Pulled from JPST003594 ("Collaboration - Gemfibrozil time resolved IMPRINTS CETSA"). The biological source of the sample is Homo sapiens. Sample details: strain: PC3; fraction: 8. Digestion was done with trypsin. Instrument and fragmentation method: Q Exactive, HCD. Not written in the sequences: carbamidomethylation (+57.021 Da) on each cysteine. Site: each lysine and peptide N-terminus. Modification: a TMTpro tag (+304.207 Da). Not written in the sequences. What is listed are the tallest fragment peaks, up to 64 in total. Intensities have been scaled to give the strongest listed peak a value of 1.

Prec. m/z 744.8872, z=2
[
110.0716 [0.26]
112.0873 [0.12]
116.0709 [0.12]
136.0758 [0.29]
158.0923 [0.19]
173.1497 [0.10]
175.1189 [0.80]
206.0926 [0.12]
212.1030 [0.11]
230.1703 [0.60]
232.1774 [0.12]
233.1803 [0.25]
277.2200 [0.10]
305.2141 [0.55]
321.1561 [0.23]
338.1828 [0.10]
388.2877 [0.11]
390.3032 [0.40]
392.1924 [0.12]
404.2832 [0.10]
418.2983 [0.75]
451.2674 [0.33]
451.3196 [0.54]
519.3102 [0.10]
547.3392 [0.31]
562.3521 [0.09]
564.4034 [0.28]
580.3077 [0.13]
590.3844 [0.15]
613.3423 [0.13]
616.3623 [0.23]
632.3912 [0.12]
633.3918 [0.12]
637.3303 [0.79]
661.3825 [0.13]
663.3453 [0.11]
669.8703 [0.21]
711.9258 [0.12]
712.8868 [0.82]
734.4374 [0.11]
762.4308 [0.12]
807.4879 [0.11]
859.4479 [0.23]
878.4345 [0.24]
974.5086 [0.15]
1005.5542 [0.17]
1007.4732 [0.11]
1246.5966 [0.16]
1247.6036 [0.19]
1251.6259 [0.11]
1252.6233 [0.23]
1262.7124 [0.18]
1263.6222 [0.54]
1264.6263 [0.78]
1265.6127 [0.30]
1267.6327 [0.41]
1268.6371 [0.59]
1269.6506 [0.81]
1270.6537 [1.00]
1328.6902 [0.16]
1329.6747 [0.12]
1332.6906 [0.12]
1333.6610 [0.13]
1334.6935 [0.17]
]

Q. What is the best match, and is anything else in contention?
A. LENTM(ox)ELYR
Confidence in the match: very strong
Other contenders: none

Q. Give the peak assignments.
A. imm R-NH3 (112.0873) | imm Y (136.0758) | y1-NH3 (158.0923) | y1 (175.1189) | cleaved tag (305.2141) | y2-NH3 (321.1561) | y2 (338.1828) | a1 (390.3032) | b1 (418.2983) | y3 (451.2674) | b2 (547.3392) | y4 (580.3077) | a3 (633.3918) | b3 (661.3825) | y5-CH4SO (663.3453) | precursor-CH4SO(2+) (712.8868) | a4 (734.4374) | b4 (762.4308) | y7-CH4SO (878.4345) | b6-CH4SO (974.5086) | y8-CH4SO (1007.4732)